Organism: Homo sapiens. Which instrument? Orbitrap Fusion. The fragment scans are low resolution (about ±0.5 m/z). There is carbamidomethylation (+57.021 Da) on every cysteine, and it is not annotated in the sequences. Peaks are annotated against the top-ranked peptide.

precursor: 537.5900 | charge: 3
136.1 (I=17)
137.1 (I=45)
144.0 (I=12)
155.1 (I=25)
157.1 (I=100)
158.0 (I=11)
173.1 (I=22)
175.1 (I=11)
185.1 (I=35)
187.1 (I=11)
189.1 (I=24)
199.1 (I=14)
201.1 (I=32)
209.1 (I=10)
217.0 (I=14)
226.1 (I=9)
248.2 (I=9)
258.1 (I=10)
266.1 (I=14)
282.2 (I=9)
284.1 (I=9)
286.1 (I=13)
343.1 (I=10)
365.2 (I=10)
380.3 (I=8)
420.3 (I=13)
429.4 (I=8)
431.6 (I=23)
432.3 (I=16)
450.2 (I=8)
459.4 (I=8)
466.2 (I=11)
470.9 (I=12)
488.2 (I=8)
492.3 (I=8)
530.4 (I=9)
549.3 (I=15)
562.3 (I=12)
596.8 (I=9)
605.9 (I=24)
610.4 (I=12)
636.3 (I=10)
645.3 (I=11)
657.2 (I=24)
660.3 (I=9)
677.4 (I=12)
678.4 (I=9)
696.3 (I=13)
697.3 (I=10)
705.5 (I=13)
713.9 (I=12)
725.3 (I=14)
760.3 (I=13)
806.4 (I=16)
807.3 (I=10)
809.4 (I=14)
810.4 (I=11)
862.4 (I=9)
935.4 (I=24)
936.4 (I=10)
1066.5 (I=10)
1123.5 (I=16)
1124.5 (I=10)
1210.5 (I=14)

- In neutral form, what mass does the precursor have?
  Evaluating 3 × (m/z − 1.00728) gives 1609.748 Da.

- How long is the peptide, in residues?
  Peptide length = 14 residues.

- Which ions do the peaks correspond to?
  155.1 [y1 +K(+8.01)], 284.1 [y2 +E], 420.3 [y3 +K(+8.01)], 549.3 [y4 +E], 677.4 [y5 +Q], 806.4 [y6 +E], 935.4 [y7 +E], 1066.5 [y8 +M], 1123.5 [y9 +G], 562.3 [y9++], 1210.5 [y10 +S], 605.9 [y10++], 713.9 [y12++ +DT], 185.1 [b2 +AI], 201.1 [b4++ +DT], 488.2 [b5 +S], 137.1 [y1-H2O], 266.1 [y2-H2O], 157.1 [a2], 807.3 [y6 isotope], 936.4 [y7 isotope], 1124.5 [y9 isotope]

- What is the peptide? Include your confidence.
  AIDTSGMEEQEK(+8.01)EK(+8.01)
Assignment confidence: firm